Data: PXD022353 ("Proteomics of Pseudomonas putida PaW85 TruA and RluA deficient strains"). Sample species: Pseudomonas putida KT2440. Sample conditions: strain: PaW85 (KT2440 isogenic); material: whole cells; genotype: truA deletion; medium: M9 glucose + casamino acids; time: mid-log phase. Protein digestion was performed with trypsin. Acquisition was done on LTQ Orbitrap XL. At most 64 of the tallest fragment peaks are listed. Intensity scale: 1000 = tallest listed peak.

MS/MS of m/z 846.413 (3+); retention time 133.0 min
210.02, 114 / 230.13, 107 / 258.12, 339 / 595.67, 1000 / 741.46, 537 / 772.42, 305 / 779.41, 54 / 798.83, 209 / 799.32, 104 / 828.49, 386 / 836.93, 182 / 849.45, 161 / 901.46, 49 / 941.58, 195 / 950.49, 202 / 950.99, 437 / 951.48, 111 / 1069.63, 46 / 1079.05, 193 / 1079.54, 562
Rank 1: MNVDLHC(cam)HSTASDGALSPSVLVAR
Confidence: toss-up
Precursor neutral mass: 2536.217 Da
Fragment annotation:
y7: 741.46
b15++: 798.83
y8: 828.49
y9: 941.58
y11: 1069.63